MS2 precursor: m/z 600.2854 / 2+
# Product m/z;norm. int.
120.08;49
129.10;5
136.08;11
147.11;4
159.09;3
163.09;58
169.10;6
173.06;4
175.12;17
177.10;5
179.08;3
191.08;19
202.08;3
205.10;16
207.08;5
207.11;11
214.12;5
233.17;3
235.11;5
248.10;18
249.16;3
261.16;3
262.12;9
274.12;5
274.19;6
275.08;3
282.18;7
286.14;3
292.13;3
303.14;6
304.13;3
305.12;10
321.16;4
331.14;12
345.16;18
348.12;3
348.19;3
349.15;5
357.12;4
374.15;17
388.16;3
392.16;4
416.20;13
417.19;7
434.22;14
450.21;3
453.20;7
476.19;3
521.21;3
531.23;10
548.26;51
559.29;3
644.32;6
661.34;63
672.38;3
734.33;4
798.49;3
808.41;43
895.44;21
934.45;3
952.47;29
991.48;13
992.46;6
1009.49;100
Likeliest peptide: [Carbamyl]-FGGSFLNC[Carbamidomethyl]VR (confidence 99%)
PTMs: carbamylation on the N-terminus and carbamidomethylation on C8; Elemental formula: C52H78N16O15S; Theoretical neutral mass: 1198.5553 Da; Cleavages seen: 9 of 9; Protein match: Queuosine 5'-phosphate N-glycosylase/hydrolase (QNG1, Q5T6V5); Protein positions: 163-172; Protein's organism: Homo sapiens; Neutral mass: 1198.556 Da
Peak identities: 175.12 y1+, 274.19 y2+, 434.22 y3+, 548.26 y4+, 661.34 y5+, 808.41 y6+, 895.44 y7+, 952.47 y8+, 1009.49 y9+, 191.08 b1+, 248.10 b2+, 305.12 b3+, 392.16 b4+, 417.19 y3-NH3+, 531.23 y4-NH3+, 644.32 y5-NH3+, 934.45 y8-H2O+, 991.48 y9-H2O+, 992.46 y9-NH3+, 374.15 b4-H2O+, 521.21 b5-H2O+, 163.09 a1+, 202.08 GGS internal, 207.11 SF-CO internal, 233.17 FL-CO internal, 235.11 SF internal, 261.16 FL internal, 274.12 GSF-H2O internal, 275.08 NC[Carbamidomethyl] internal, 292.13 GSF internal, 348.19 SFL internal, 349.15 GGSF internal, 388.16 LNC[Carbamidomethyl] internal, 120.08 imm. F

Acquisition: The specimen is from Homo sapiens. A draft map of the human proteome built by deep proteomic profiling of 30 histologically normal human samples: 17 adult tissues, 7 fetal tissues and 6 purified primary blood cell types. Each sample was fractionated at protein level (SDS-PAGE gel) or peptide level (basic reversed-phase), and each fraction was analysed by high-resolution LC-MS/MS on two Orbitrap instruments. Experimental condition: clinical group: histologically normal; time: adult; material: monocytes; extract: basic reversed-phase peptide fractionation; method: basic reversed-phase fractionation, LTQ Orbitrap Elite; fraction: 17. The digestion used trypsin. Fragmentation technique: HCD.